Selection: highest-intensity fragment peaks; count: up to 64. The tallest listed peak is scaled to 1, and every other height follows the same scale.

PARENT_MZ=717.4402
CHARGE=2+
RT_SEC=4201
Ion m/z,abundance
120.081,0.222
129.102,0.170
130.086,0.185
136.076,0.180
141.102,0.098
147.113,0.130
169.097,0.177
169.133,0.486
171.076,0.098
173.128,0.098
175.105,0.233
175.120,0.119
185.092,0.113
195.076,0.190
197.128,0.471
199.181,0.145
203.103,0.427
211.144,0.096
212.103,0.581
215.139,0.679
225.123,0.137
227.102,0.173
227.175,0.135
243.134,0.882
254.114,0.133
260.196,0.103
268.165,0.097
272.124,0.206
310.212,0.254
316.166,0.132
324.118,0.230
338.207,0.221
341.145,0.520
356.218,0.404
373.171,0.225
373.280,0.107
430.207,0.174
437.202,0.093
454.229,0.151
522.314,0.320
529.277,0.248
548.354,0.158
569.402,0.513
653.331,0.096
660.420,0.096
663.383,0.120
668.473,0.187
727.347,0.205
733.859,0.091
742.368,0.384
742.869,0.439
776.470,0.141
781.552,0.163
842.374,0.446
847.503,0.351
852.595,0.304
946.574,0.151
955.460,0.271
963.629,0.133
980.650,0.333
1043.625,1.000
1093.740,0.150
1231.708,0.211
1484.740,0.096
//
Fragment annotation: 147.113 = y(1), 260.196 = y(2), 373.280 = y(3), 569.402 = y(5), 668.473 = y(6), 781.552 = y(7), 852.595 = y(8), 980.650 = y(9), 1093.740 = y(10), 660.420 = y(12)²⁺, 212.103 = b(2), 341.145 = b(3), 454.229 = b(4), 653.331 = b(6), 129.102 = y(1)-H2O, 130.086 = y(1)-NH3, 963.629 = y(9)-NH3, 195.076 = b(2)-NH3, 324.118 = b(3)-NH3, 437.202 = b(4)-NH3, 310.212 = IVP internal
Rank 1: NPEIQAIVPVLLK [confident]
Modifications: none
Theoretical neutral mass: 1432.8654 Da
Mass error: +0.3 ppm
Backbone bonds with an ion: 11 of 12
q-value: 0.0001
Protein's organism: Psylliodes chrysocephalus
Residues the ladder does not order: P9-V10
Another precursor seems to contribute: TTSTPVALDFLIR, charge 2, m/z 717.40; its peaks: 175.120 = y(1), 203.103 = b(2), 548.354 = y(4), 663.383 = y(5), 776.470 = y(6), 847.503 = y(7), 946.574 = y(8), 1043.625 = y(9), 1231.708 = y(11)

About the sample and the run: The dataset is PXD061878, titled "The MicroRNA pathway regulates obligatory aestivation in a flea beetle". The sample derives from Psylliodes chrysocephalus. The sample: material: whole body, adult females (pool of 4). The enzyme used for digestion was trypsin. How were the spectra acquired? On Q Exactive, using HCD.